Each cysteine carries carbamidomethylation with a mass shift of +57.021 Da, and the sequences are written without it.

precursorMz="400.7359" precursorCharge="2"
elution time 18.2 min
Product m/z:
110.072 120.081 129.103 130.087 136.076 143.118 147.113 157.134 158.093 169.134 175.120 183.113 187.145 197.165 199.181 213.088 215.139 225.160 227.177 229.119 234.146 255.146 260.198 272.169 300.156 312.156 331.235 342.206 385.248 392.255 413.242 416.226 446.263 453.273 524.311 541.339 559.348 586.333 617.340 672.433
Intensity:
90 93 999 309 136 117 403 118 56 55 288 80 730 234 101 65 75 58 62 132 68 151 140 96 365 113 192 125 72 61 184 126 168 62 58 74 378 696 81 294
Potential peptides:
1) TIGIGSPR | good
Modifications: none
Chemical formula: C34H61N11O11
Calculated mass: 799.4552 Da
Error: +2.6 ppm
Matched intensity: 30%
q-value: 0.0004
Peaks accounted for:
187.15	a2
586.33	y6
175.12	y1
255.15	y2-NH3
416.23	y4
272.17	y2
215.14	b2
385.25	b4
158.09	y1-NH3

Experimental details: Cleavage enzyme: trypsin. Acquired on Orbitrap Fusion Lumos with HCD.